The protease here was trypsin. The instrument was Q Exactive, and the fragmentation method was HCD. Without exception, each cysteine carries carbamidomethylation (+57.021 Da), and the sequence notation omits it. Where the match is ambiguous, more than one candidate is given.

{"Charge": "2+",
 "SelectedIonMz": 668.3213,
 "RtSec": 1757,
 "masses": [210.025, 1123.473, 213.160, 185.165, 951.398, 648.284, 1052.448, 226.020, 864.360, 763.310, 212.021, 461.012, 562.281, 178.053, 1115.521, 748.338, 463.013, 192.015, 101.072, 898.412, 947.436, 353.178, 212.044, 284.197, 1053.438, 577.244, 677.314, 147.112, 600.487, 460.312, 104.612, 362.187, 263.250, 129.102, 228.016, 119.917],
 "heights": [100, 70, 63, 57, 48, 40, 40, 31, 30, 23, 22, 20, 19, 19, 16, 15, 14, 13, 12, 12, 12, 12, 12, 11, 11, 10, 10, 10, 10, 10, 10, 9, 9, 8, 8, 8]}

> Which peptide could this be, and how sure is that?
VLATSTDAQCGGR - high

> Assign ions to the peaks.
immonium Q = 101.072 | a2 = 185.165 | b2 = 213.160 | b3 = 284.197 | y5 = 577.244 | y6 = 648.284 | y7 = 763.310 | y8 = 864.360 | y9 = 951.398 | y10 = 1052.448 | y11 = 1123.473

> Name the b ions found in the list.
b2 and b3.

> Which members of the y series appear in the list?
y5, y6, y7, y8, y9, y10 and y11.

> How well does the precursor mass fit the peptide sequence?
Computed m/z 668.3197, giving +2.4 ppm error.

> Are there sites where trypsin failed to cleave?
Missed sites: 0.